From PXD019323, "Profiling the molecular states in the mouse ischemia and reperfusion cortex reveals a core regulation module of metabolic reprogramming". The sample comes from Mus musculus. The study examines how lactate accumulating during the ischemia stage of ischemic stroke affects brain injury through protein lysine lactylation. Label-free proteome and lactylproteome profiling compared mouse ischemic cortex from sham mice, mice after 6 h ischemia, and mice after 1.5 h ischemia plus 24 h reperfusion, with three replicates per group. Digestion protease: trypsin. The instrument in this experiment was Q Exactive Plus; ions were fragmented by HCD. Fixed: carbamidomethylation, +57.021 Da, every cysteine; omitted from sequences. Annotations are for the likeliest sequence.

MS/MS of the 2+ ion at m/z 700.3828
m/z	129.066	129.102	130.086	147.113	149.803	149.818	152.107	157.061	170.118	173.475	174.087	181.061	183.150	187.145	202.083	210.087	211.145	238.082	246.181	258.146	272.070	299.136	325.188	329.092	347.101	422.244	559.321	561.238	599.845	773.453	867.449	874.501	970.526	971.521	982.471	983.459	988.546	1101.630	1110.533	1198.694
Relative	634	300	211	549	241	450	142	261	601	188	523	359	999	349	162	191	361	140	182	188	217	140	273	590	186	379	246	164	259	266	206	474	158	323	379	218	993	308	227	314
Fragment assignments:
| m/z | ion |
|---|---|
| 147.113 | y1 +K |
| 246.181 | y2 +V |
| 559.321 | y5 +NQA |
| 773.453 | y6 +K[hydroxyisobutyryl] |
| 874.501 | y7 +T |
| 988.546 | y8 +N |
| 1101.630 | y9 +I |
| 599.845 | y10 2+ +P |
| 202.083 | b2 +NS |
| 299.136 | b3 +P |
| 129.102 | y1-H2O |
| 130.086 | y1-NH3 |
| 970.526 | y8-H2O |
| 971.521 | y8-NH3 |
| 174.087 | a2 |
| 325.188 | int(PIN) |
Putative peptide: NSPINTK[hydroxyisobutyryl]NQAVK
Confidence: 0.90
Chemical formula: C59H102N18O21; Calculated mass: 1398.7467 Da; Error: +3.1 ppm; Share of listed intensity explained: 40%; Cleavages seen: 8 of 11; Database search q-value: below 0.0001; Precursor neutral mass: 1398.751 Da; Residues the ladder does not order: N1-S2, N8-A10